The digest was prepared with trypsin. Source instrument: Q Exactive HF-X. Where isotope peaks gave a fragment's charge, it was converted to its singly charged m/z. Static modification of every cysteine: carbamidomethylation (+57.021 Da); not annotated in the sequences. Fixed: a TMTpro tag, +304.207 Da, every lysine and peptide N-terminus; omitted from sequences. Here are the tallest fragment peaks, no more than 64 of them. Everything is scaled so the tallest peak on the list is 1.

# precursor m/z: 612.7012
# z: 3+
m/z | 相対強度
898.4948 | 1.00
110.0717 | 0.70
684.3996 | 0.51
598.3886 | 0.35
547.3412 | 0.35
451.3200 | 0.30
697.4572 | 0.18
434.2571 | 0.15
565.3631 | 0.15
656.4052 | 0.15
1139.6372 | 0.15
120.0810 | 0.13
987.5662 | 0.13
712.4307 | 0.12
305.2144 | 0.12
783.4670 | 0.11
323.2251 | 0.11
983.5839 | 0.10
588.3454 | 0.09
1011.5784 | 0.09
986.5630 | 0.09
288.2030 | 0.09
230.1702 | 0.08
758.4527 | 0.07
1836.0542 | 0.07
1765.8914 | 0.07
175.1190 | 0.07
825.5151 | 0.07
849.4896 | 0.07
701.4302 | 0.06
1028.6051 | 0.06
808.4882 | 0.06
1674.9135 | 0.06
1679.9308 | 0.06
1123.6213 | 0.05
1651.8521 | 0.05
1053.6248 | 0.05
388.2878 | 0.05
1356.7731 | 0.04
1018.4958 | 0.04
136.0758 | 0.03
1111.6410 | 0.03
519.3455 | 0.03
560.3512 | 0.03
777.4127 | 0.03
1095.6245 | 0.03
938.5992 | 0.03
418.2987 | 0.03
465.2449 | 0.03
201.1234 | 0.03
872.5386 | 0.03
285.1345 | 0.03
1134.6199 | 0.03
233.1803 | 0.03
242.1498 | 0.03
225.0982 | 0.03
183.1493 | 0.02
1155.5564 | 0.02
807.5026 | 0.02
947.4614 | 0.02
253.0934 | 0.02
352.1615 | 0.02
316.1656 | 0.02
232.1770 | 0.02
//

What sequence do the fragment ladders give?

The precursor at m/z 612.7012, charge 3+, has a neutral mass of 1835.082 Da.

y ladder, read from the C-terminal end, beginning with water plus a proton (19.018):
y1 451.3200: +432.3022 = K(+304.21)
y2 598.3886: +147.0686 = F
y3 697.4572: +99.0686 = V
y4 825.5151: +128.0579 = Q
y5 938.5992: +113.0841 = L/I
y6 1053.6248: +115.0256 = D
Beyond the last y ion, up to the whole peptide (MH+): 782.46 = a gap (residues unknown)

The b series goes from the N-terminus, and its starting value is a proton (1.007):
b1 434.2571: +433.2498 = E with the terminal +304.21
b2 547.3412: +113.0841 = L/I
b3 684.3996: +137.0584 = H
b4 783.4670: +99.0674 = V
b5 898.4948: +115.0278 = D
b6 1011.5784: +113.0836 = L/I
b7 1139.6372: +128.0588 = Q
Last b ion to whole peptide (MH+, less water): 678.44 = a gap (residues unknown)

Calculated mass 1835.080 Da; matched peptide EIHVDIQVFK. The ladders do not distinguish L from I.

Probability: 0.99
Marked peaks: [(898.4948, "b5"), (110.0717, "immonium H"), (684.3996, "b3"), (598.3886, "y2"), (547.3412, "b2"), (451.3200, "y1"), (697.4572, "y3"), (434.2571, "b1"), (656.4052, "a3"), (1139.6372, "b7"), (120.0810, "immonium F"), (305.2144, "intact tag"), (783.4670, "b4"), (983.5839, "a6"), (1011.5784, "b6"), (825.5151, "y4"), (808.4882, "y4-NH3"), (1053.6248, "y6"), (1111.6410, "a7"), (519.3455, "a2"), (938.5992, "y5"), (465.2449, "internal IHVD"), (242.1498, "internal IQ"), (807.5026, "y4-H2O"), (352.1615, "internal HVD")]